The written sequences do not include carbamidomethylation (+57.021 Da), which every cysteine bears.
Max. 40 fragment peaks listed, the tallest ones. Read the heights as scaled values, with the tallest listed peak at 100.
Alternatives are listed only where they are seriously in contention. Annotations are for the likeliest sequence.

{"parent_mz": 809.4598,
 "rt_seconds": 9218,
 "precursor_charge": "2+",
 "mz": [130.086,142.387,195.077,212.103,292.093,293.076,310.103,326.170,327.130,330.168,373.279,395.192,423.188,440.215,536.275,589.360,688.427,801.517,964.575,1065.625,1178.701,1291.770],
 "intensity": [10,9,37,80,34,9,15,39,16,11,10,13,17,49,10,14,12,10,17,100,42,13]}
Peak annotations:
ion	m/z
y(3) +LLK	373.279
y(5) +SE	589.360
y(6) +V	688.427
y(7) +L	801.517
y(8) +Y	964.575
y(9) +T	1065.625
y(10) +I	1178.701
y(11) +L	1291.770
b(2) +NP	212.103
b(3) +D	327.130
b(4) +L	440.215
y(1)-17	130.086
b(2)-17	195.077
b(3)-17	310.103
b(4)-17	423.188
b(5)-17	536.275
PDL internal	326.170
SEL internal	330.168
Sequence: NPDLITYLVSELLK
Confidence in the match: secure, 99%
Modified residues: none
Elemental formula: C75H124N16O23
Theoretical neutral mass: 1616.9025 Da
Intensity explained: 88%
Backbone bonds with an ion: 9 of 13
From protein: Probable malate:quinone oxidoreductase (mqo, A0A4Y4B1B1)
Position in protein: 351-364
Residues the ladder does not order: N1-P2, S10-E11, L12-K14

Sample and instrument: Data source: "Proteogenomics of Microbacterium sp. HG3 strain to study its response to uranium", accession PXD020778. Origin (species): Microbacterium sp. Sample details: strain: HG3. Protease: trypsin. Spectra from Q Exactive HF.